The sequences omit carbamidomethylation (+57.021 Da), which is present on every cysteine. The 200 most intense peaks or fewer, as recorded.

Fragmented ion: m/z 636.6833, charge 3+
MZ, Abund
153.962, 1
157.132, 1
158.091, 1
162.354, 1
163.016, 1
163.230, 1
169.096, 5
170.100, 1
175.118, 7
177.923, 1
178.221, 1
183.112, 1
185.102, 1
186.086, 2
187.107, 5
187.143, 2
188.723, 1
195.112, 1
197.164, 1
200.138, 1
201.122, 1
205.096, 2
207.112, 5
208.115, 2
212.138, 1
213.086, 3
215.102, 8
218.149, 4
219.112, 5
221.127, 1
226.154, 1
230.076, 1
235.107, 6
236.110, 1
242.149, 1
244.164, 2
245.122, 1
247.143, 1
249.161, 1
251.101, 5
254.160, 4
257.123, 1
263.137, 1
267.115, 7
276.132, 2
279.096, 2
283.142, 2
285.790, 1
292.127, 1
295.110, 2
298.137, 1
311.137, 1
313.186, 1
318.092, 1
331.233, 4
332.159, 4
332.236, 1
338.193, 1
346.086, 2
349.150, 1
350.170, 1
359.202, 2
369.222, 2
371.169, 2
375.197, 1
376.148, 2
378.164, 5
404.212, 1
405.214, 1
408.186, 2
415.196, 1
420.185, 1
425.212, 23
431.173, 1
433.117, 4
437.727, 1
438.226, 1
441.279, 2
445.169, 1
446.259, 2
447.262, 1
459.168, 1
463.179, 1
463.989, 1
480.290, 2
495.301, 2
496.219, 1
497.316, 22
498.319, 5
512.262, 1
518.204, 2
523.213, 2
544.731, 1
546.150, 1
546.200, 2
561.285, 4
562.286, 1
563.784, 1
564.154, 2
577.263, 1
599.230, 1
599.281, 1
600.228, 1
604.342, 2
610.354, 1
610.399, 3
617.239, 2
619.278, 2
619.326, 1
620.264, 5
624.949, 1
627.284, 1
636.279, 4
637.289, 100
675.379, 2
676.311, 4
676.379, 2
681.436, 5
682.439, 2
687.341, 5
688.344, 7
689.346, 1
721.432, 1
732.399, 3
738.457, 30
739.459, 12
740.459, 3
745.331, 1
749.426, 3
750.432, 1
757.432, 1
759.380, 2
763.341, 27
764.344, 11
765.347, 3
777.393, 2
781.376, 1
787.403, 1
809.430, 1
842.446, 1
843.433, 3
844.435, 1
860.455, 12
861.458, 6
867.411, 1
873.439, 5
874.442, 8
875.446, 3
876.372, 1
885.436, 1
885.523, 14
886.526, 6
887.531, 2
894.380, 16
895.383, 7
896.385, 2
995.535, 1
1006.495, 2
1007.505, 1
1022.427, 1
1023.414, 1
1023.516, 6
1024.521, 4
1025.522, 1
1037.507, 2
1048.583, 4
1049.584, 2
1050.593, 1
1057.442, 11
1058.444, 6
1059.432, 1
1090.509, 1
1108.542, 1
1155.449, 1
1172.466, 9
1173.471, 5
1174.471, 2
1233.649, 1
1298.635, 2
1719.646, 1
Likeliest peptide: KALQYAGQYFGAIPRPK, high, 99%
PTMs: none; Formula: C90H138N24O22; Theoretical neutral mass: 1907.0418 Da; Mass error: -7.2 ppm; Intensity explained: 28%; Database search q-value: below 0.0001; From protein: Peptidase family M16 domain protein (Fjoh_2253, A5FHP1); Residues: 232-248; Taxon: Flavobacterium johnsoniae; Neutral mass: 1907.028 Da; Order not shown by the fragments: K1-A2, L3-Q4, P14-R15, P16-K17
Identified fragments:
  738.46 y7
  497.32 y4
  885.52 y8
  739.46 y7 M+1
  860.46 b8
  886.53 y8 M+1
  861.46 b8 M+1
  1023.52 b9
  498.32 y4 M+1
  681.44 y6
  1048.58 y9
  1024.52 b9 M+1
  610.40 y5
  732.40 b7
  843.43 b8-NH3
  740.46 y7 M+2
  441.28 b4
  480.29 y4-NH3
  604.34 b5
  675.38 b6
  244.16 y2
  682.44 y6 M+1
  1006.50 b9-NH3
  276.13 internal FGA
  1049.58 y9 M+1
  676.38 b6 M+1
  887.53 y8 M+2
  1298.64 b12
  721.43 y7-NH3
  844.44 b8-NH3 M+1
  1007.51 b9-NH3 M+1
  257.12 internal AGQ
  242.15 internal GAI
  420.19 internal QYAG
  842.45 b8-H2O
  1025.52 b9 M+2
  212.14 b4-H2O++
  183.11 b2-NH3
  496.22 internal GQYF
  200.14 b2
  1050.59 y9 M+2
  349.15 internal GQY
  226.15 y2-H2O
  338.19 b6++
  512.26 b9++
  313.19 internal ALQ
  292.13 internal YAG
  249.16 y4++

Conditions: Origin (species): Flavobacterium johnsoniae UW101. The sample: strain: UW101; material: soluble fraction; extract: SDS-PAGE gel bands, trypsin digest. The proteins had been digested by trypsin. Recorded on Orbitrap Fusion Lumos.